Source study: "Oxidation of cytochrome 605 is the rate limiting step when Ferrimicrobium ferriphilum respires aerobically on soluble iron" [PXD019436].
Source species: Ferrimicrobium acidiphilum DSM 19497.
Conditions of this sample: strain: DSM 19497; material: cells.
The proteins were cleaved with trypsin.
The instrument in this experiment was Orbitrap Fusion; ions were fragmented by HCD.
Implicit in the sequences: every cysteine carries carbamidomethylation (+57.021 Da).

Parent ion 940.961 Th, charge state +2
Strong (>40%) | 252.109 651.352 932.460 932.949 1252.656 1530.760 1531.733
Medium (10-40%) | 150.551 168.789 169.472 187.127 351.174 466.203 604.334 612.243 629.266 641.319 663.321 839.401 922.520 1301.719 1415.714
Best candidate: NHVDYPVVTDHASLQ(+0.98)GK, 0.85
Modifications: deamidation on Q15; Monoisotopic mass: 1879.9064 Da; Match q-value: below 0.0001; Protein: Thiol-disulfide oxidoreductase ResA (resA, A0A0D8FRP4); Taxon: Ferrimicrobium acidiphilum; Order taken from the database: N1-H2, P6-H11, A12-Q15, G16-K17
Annotated peaks:
- b2, 252.109
- b3, 351.174
- b4, 466.203
- y6, 604.334
- b5-NH3, 612.243
- b5, 629.266
- b15 2+, 839.401
- precursor-NH3 2+, 932.460
- y12, 1252.656
- y13, 1415.714
- y14, 1530.760
- b14-NH3, 1531.733